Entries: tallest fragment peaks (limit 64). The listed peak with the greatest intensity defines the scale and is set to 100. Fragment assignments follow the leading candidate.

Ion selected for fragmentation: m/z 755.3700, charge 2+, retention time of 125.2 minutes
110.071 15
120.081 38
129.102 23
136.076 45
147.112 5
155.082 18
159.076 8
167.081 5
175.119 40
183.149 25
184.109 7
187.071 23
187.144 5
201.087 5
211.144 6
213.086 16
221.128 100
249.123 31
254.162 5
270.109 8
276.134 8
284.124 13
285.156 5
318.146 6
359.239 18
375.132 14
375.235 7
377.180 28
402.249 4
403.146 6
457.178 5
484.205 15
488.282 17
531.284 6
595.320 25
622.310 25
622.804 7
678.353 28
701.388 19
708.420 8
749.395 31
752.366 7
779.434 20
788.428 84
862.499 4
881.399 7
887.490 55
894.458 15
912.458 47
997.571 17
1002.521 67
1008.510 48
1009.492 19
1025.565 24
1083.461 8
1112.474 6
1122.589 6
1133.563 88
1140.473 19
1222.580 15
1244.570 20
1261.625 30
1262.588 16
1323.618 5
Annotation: 175.12 [y1]; 359.24 [y3]; 488.28 [y4]; 701.39 [y6]; 788.43 [y7]; 887.49 [y8]; 1002.52 [y9]; 1133.56 [y10]; 1261.63 [y11]; 249.12 [b2]; 377.18 [b3]; 622.31 [y11-H2O 2+]; 622.80 [y11-NH3 2+]; 221.13 [a2]; 201.09 [int(EA)]; 276.13 [int(FQ)]; 375.13 [int(QMD)]; 120.08 [imm F]
Rank 1: TFQMDVSNVEAIR, probability 99%
PTMs: none
Molecular formula: C64H104N18O22S
Intensity explained: 50%
Bond coverage: 9 of 12
Protein's organism: Homo sapiens
Measured neutral mass: 1508.725 Da
Stretches of unproven order: T1-F2, N8-V9, A11-I12

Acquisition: The specimen is from Homo sapiens. Sample conditions: material: saphenous vein tissue; clinical group: varicose vein; extract: 4 M guanidine hydrochloride extract. Dissociation method: HCD.